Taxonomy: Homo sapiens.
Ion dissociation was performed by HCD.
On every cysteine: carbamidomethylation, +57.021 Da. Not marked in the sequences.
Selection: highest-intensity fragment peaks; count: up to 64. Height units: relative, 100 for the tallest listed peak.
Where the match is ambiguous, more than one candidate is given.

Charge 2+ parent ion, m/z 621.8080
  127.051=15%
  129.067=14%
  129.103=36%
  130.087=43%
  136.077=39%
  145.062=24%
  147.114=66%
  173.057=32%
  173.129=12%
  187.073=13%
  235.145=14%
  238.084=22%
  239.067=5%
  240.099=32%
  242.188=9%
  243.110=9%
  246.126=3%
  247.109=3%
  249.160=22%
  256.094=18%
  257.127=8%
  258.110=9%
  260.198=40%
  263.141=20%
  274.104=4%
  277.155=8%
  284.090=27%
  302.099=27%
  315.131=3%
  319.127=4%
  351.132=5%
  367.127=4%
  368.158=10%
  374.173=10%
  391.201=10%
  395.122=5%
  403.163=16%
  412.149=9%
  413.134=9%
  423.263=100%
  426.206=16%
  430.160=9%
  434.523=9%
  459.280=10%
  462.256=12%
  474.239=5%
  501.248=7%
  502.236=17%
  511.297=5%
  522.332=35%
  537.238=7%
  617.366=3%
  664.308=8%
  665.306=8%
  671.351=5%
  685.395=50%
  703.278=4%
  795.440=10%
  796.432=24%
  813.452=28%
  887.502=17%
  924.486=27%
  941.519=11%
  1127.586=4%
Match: N[+0.9840]GEQQYVYLK - 99%
Elemental formula: C56H83N13O19
Theoretical neutral mass: 1241.5928 Da
Precursor mass error: +6.9 ppm
Share of listed intensity explained: 75%
Protein match: Endoribonuclease LACTB2 (LACTB2, Q53H82)
Species: Homo sapiens
Measured neutral mass: 1241.601 Da
Annotated peaks:
147.11 → y1 +K
260.20 → y2 +L
423.26 → y3 +Y
522.33 → y4 +V
685.40 → y5 +Y
813.45 → y6 +Q
941.52 → y7 +Q
1127.59 → y9 +GE
173.06 → b2 +N[+0.9840]G
302.10 → b3 +E
430.16 → b4 +Q
129.10 → y1-H2O
130.09 → y1-NH3
242.19 → y2-H2O
796.43 → y6-NH3
924.49 → y7-NH3
284.09 → b3-H2O
412.15 → b4-H2O
413.13 → b4-NH3
703.28 → b6-H2O
145.06 → a2
274.10 → a3
187.07 → int. GE
235.15 → int. YV-CO
240.10 → int. EQ-H2O
249.16 → int. YL-CO
257.13 → int. QQ
258.11 → int. EQ
263.14 → int. YV
277.16 → int. YL
315.13 → int. GEQ
391.20 → int. QYV
426.21 → int. YVY
136.08 → immonium Y